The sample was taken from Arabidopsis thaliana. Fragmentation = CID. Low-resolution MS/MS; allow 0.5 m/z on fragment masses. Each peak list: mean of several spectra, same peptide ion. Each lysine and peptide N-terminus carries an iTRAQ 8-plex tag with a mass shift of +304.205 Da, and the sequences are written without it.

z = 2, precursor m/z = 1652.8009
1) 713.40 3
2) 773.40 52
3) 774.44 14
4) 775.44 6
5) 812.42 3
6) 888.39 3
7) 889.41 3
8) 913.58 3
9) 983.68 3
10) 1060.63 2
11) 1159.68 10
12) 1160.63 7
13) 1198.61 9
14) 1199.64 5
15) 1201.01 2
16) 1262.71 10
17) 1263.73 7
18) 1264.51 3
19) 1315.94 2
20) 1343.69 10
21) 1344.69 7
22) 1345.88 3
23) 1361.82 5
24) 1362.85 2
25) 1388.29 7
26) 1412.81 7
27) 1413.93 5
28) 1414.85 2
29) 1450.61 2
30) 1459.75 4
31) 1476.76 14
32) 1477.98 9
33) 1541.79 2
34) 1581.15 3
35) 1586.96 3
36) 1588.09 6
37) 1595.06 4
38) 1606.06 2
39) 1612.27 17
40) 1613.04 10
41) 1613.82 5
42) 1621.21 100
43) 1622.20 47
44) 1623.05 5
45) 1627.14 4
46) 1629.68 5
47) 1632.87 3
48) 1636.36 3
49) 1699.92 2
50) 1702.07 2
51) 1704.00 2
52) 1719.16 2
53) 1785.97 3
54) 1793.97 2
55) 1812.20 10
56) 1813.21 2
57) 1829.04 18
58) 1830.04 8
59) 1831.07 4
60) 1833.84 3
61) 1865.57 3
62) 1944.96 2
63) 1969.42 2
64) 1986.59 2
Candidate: GFGFVTM[+15.9949]SDVDELNEAISALDGQNLEGR
Match probability: 90%
Close rivals: none
Elemental formula: C134[13C]7H222N37[15N]O51S; Intensity explained: 36%; Cleavages seen: 12 of 27; Stretches of unproven order: G1-F4, S8-D9, N14-I17, S18-L20, G22-R28
Assignments: 773.40 [y7]; 888.39 [y8]; 1159.68 [y11]; 1586.96 [y15]; 1699.92 [y16]; 1829.04 [y17]; 713.40 [b4]; 812.42 [b5]; 913.58 [b6]; 1060.63 [b7]; 1262.71 [b9]; 1361.82 [b10]; 1476.76 [b11]; 1459.75 [b11-NH3]; 1944.96 [b15-NH3]; 1343.69 [b10-H2O or y13]; 774.44 [y7 M+1]; 1160.63 [y11 M+1]; 1263.73 [b9 M+1]; 1362.85 [b10 M+1]; 1830.04 [y17 M+1]